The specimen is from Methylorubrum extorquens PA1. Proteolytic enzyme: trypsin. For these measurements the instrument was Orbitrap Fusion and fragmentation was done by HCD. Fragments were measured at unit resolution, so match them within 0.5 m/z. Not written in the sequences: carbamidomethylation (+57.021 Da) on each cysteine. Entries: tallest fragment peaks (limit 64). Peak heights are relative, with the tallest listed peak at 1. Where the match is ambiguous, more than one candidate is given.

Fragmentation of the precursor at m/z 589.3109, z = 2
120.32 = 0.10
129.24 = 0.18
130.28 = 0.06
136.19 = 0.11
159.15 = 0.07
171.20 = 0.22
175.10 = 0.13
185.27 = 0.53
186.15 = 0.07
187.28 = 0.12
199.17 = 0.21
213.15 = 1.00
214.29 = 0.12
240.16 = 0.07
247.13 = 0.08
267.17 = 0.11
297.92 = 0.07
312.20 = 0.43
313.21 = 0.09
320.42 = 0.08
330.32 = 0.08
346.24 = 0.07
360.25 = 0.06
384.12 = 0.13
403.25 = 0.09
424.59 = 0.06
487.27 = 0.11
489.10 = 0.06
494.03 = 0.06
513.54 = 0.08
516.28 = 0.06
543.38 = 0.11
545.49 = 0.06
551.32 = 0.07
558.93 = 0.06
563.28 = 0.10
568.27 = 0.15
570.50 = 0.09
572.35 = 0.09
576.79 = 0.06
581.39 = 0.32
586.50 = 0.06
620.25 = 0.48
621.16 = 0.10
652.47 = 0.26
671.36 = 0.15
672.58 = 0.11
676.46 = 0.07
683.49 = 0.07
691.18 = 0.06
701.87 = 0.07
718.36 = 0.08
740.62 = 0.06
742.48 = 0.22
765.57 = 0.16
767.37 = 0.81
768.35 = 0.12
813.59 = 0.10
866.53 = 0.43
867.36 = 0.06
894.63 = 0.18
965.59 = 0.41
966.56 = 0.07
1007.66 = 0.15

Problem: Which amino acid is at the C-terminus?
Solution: R, that is, arginine.

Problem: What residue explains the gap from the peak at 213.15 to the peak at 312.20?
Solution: With a residue mass of 99.07, valine (V) matches the gap of 99.05.

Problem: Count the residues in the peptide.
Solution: It has 11 residues.

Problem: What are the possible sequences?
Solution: LVVVFGCGGNR (almost certain, 99%)

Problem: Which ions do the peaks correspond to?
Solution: y1 = 175.10, a2 = 185.27, b2 = 213.15, b3 = 312.20, y3 = 346.24, y7++ = 384.12, y4 = 403.25, y5 = 563.28, y6 = 620.25, y6 M+1 = 621.16, y7 = 767.37, y7 M+1 = 768.35, y8 = 866.53, y8 M+1 = 867.36, y9 = 965.59, y9 M+1 = 966.56

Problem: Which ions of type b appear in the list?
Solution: b2 and b3.